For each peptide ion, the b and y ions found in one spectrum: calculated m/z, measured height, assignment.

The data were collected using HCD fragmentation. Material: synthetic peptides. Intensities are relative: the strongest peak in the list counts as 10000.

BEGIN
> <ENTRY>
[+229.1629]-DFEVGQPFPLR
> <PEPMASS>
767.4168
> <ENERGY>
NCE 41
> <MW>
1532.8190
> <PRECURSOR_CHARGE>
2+
# ProductMz	intensity	ion
175.119	6001	y1
288.203	400	y2
345.197	6899	b1
385.256	2500	y3
492.266	2400	b2
532.324	400	y4
595.322	200	y10++
621.308	10000	b3
629.377	3101	y5
720.377	4299	b4
757.436	400	y6
777.398	5000	b5
814.457	2200	y7
905.457	7202	b6
913.525	3000	y8
1002.509	400	b7
1042.568	1100	y9
1149.578	500	b8
1189.636	4399	y10
END

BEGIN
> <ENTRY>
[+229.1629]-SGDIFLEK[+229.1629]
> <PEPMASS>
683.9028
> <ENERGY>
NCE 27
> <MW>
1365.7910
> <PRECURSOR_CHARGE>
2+
# ProductMz	intensity	ion
317.202	1700	b1
374.224	700	b2
376.276	5400	y1
489.251	10000	b3
505.318	2100	y2
602.335	2100	b4
618.402	2000	y3
749.403	2000	b5
765.471	3401	y4
862.487	1700	b6
878.555	7900	y5
991.530	2900	b7
1050.603	800	y7
END

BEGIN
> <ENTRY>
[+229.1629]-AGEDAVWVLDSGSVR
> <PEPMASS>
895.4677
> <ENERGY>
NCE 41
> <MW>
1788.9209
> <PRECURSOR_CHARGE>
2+
# ProductMz	intensity	ion
175.119	3899	y1
274.187	500	y2
301.207	1600	b1
358.229	800	b2
361.219	300	y3
418.241	600	y4
487.271	1899	b3
505.273	10000	y5
602.298	6899	b4
620.300	700	y6
673.335	4399	b5
733.384	500	y7
772.404	4500	b6
832.452	500	y8
958.483	1400	b7
1018.532	700	y9
1057.552	500	b8
1117.600	300	y10
1170.636	200	b9
1188.637	1300	y11
1285.663	200	b10
1303.664	200	y12
1489.728	200	y14
1615.817	200	b14
END

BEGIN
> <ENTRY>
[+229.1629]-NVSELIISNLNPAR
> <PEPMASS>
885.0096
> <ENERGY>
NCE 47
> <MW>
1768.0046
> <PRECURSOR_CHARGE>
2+
# ProductMz	intensity	ion
175.119	5098	y1
246.156	200	y2
343.209	3101	y3
344.213	10000	b1
443.282	2700	b2
457.252	700	y4
530.314	2200	b3
570.336	500	y5
659.356	6401	b4
684.379	400	y6
771.411	600	y7
772.440	4500	b5
884.495	400	y8
885.524	1801	b6
997.579	300	y9
998.608	300	b7
1110.663	300	y10
1239.706	100	y11
1326.738	200	y12
1425.806	100	y13
END

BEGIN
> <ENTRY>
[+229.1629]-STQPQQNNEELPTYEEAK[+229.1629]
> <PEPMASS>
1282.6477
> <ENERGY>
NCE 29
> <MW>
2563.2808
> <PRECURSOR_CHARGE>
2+
# ProductMz	intensity	ion
317.202	500	b1
376.276	2300	y1
418.250	1000	b2
447.313	2100	y2
546.308	6899	b3
576.355	1500	y3
705.398	1100	y4
771.420	1500	b5
868.461	1200	y5
899.478	1801	b6
969.509	300	y6
1009.997	2300	y15++
1013.521	1000	b7
1066.562	10000	y7
1127.564	600	b8
1179.646	2300	y8
1256.607	1000	b9
1308.688	1300	y9
1385.649	3101	b10
1437.731	1000	y10
1498.734	5098	b11
1551.774	800	y11
1665.817	1000	y12
1696.834	300	b13
1793.875	500	y13
END

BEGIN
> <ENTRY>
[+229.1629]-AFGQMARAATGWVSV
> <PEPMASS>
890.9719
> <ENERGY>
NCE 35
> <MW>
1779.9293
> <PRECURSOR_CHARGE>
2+
# ProductMz	intensity	ion
118.086	300	y1
205.118	1899	y2
301.207	4700	b1
448.276	2100	b2
496.271	1400	b7++
505.297	1100	b3
509.277	300	y10++
531.789	500	b8++
567.308	400	b9++
617.832	500	b10++
633.356	1801	b4
646.343	3201	b11++
739.382	10000	b12++
764.396	1500	b5
788.916	5498	b13++
832.432	3101	b14++
835.433	1000	b6
946.510	400	y9
991.534	300	b7
1017.548	700	y10
1133.609	300	b9
1148.588	600	y11
1276.647	300	y12
1291.678	1000	b11
1333.668	1400	y13
1477.757	700	b12
1480.737	2000	y14
END

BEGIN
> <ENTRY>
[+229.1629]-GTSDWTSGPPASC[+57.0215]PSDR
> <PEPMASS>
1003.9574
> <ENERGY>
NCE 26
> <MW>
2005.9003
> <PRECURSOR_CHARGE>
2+
# ProductMz	intensity	ion
175.119	5508	y1
287.192	337	b1
290.146	112	y2
388.239	674	b2
474.231	1798	y4
475.271	450	b3
590.298	10000	b4
634.261	562	y5
721.293	787	y6
776.378	1349	b5
877.425	1236	b6
889.383	450	y8
964.457	1461	b7
986.436	2472	y9
1021.479	1798	b8
1043.458	1349	y10
1118.532	337	b9
1130.490	1011	y11
1231.537	787	y12
1286.621	337	b11
1417.616	2698	y13
1533.684	337	b13
1832.796	337	b16
END

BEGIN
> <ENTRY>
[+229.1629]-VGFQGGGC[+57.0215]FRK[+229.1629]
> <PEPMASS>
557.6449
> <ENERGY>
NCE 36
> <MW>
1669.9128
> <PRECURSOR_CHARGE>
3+
# ProductMz	intensity	ion
329.239	3181	b1
340.226	909	y3++
376.276	6362	y1
386.260	2273	b2
448.752	227	y5++
505.774	909	y7++
533.328	3408	b3
569.803	1591	y8++
643.337	1591	y9++
648.329	909	b10++
661.387	2954	b4
671.848	10000	y10++
718.409	1136	b5
775.430	1136	b6
832.451	2046	b7
953.519	454	y6
992.482	1136	b8
1010.540	1818	y7
1138.599	909	y8
1285.667	454	y9
1342.689	909	y10
END

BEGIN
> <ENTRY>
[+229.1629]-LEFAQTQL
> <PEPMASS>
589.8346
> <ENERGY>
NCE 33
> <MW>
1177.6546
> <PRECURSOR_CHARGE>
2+
# ProductMz	intensity	ion
132.102	10000	y1
260.160	700	y2
343.254	600	b1
361.208	500	y3
472.297	2000	b2
619.365	5298	b3
690.402	6299	b4
818.461	5801	b5
919.509	1600	b6
END

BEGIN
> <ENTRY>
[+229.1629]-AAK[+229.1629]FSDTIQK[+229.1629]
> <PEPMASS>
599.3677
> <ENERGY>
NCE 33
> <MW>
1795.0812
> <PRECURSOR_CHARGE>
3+
# ProductMz	intensity	ion
301.207	500	b1
365.255	700	b3++
372.244	200	b2
376.276	1000	y1
438.789	700	b4++
482.305	600	b5++
504.334	1801	y2
539.818	10000	b6++
590.342	1899	b7++
617.418	700	y3
646.884	1400	b8++
710.914	900	b9++
712.929	300	y8++
718.466	2800	y4
748.448	800	y9++
833.493	300	y5
920.525	300	y6
1067.593	100	y7
1078.630	200	b6
END